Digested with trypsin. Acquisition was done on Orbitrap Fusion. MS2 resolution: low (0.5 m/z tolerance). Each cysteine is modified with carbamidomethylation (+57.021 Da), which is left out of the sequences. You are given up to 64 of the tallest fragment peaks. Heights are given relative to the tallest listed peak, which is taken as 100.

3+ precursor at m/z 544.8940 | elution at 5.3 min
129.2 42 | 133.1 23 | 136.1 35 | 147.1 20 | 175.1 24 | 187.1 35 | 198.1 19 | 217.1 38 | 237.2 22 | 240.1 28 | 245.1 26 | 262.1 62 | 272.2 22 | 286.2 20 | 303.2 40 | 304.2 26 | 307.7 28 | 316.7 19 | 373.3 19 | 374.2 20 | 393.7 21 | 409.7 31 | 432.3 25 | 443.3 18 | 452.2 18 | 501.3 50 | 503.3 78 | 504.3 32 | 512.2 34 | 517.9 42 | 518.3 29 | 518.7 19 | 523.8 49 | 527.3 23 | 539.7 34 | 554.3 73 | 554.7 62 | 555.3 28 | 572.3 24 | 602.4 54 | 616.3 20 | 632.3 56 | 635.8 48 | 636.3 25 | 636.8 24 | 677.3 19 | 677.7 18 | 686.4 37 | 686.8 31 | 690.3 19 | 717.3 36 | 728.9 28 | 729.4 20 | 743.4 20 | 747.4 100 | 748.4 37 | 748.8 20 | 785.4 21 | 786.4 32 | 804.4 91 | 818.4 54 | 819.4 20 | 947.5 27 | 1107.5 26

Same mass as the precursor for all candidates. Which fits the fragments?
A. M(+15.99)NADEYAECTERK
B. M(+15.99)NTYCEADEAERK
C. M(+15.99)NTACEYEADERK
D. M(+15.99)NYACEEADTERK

B (M(+15.99)NTYCEADEAERK).

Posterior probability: 99%
Peak labels:
| m/z | ion |
|---|---|
| 147.1 | y1+ |
| 303.2 | y2+ |
| 432.3 | y3+ |
| 503.3 | y4+ |
| 632.3 | y5+ |
| 747.4 | y6+ |
| 374.2 | y6++ |
| 818.4 | y7+ |
| 409.7 | y7++ |
| 947.5 | y8+ |
| 1107.5 | y9+ |
| 554.3 | y9++ |
| 635.8 | y10++ |
| 686.4 | y11++ |
| 743.4 | y12++ |
| 262.1 | b2+ |
| 501.3 | b8++ |
| 129.2 | y1-H2O+ |
| 729.4 | y6-H2O+ |
| 677.3 | y11-H2O++ |
| 245.1 | b2-NH3+ |
| 316.7 | y5++ or y8+++ |
| 136.1 | immonium Y |
| 504.3 | y4+ M+1 |
| 748.4 | y6+ M+1 |
| 819.4 | y7+ M+1 |